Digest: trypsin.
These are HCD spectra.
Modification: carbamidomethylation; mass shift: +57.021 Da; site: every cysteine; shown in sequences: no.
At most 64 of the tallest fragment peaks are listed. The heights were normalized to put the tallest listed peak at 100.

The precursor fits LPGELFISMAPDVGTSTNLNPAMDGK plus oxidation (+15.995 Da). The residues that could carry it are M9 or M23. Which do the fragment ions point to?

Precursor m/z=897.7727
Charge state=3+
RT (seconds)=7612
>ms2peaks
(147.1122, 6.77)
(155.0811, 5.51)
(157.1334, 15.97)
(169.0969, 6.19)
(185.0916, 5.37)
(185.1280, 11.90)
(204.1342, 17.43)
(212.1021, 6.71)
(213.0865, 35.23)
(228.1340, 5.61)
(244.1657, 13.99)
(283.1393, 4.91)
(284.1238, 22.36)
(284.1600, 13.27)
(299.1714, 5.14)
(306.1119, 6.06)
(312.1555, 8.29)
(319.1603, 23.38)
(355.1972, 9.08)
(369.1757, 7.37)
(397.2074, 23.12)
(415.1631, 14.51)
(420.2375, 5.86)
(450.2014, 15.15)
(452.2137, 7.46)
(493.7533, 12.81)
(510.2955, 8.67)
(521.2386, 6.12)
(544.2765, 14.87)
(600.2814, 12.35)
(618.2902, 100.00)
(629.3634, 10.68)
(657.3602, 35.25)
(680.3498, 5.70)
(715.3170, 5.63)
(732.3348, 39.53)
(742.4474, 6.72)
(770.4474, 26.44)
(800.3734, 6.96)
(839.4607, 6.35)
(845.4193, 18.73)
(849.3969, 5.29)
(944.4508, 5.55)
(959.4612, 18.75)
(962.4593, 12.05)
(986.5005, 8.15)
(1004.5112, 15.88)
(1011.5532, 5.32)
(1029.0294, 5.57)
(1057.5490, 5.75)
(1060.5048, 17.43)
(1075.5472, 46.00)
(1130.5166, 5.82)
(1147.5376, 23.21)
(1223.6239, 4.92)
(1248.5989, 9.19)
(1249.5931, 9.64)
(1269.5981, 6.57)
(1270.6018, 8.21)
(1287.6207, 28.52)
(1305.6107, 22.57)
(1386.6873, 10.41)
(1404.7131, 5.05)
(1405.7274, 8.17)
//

The modified residue is M9: LPGELFISM[Oxidation]APDVGTSTNLNPAMDGK. Supporting ion data: y6 at 618.2902, y7 at 732.3348 and b10 at 1075.5472. Fit: M9, not M23.

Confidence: almost certain
Marked peaks: y1 = 147.11, y2 = 204.13, y3 = 319.16, y4 = 450.20, y5 = 521.24, y6 = 618.29, y7 = 732.33, y8 = 845.42, y9 = 959.46, y10 = 1060.50, y11 = 1147.54, y12 = 1248.60, y13 = 1305.61, b4 = 397.21, b5 = 510.30, b6 = 657.36, b7 = 770.45, b9 = 1004.51, b10 = 1075.55, b12 = 1287.62, b13 = 1386.69, y6-H2O = 600.28, y11-NH3 = 1130.52, y16-NH3^2 = 800.37, b8-H2O = 839.46, b9-H2O = 986.50, b10-CH4SO = 1011.55, b10-H2O = 1057.55, b12-CH4SO = 1223.62, a6 = 629.36, a7 = 742.45, internal PG = 155.08, internal AP = 169.10, internal PD-CO = 185.09, internal NP = 212.10, internal PD = 213.09, internal NL = 228.13, internal NPA = 283.14, internal PGE = 284.12, internal SM[Oxidation]A = 306.11, internal PDV = 312.16, internal PDVG = 369.18, internal PAMD = 415.16, internal PGELF = 544.28, y12+i = 1249.59